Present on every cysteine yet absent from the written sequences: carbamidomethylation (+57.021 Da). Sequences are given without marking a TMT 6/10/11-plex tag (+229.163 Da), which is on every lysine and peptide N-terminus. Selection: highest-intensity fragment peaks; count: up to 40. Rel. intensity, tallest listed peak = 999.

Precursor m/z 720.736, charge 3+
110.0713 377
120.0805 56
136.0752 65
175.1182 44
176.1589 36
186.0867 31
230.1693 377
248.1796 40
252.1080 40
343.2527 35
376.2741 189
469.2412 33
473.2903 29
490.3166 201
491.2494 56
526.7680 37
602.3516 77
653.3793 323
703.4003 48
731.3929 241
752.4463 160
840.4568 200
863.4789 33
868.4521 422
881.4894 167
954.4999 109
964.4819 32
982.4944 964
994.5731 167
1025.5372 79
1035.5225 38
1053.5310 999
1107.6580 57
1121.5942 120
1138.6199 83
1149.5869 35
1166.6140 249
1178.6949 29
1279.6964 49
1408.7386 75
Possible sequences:
- LMQEHNALLEVYNK [secure]
Bond coverage: 12 of 13 | Source protein: Translin-associated factor X-interacting protein 1 N-terminal domain-containing protein (NEMVEDRAFT_v1g143091, A7T2G2) | Position in protein: 249-262 | Protein's organism: Nematostella vectensis
Peak annotations:
376.2741 → y1
490.3166 → y2
653.3793 → y3
752.4463 → y4
881.4894 → y5
994.5731 → y6
1107.6580 → y7
1178.6949 → y8
343.2527 → b1
602.3516 → b3
731.3929 → b4
868.4521 → b5
982.4944 → b6
1053.5310 → b7
1166.6140 → b8
1279.6964 → b9
1408.7386 → b10
473.2903 → y2-NH3
863.4789 → y5-H2O
964.4819 → b6-H2O
1035.5225 → b7-H2O
1149.5869 → b8-NH3
703.4003 → a4
840.4568 → a5
954.4999 → a6
1025.5372 → a7
1138.6199 → a8
186.0867 → int(NA)
252.1080 → int(HN)
110.0713 → H immonium
136.0752 → Y immonium
230.1693 → cleaved tag

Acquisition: Source species: Nematostella vectensis. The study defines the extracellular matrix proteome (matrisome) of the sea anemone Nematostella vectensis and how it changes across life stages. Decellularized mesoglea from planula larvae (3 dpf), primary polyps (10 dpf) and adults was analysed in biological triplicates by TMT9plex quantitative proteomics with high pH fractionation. Sample details: material: decellularized mesoglea (extracellular matrix). Digest: trypsin. Acquired on Q Exactive.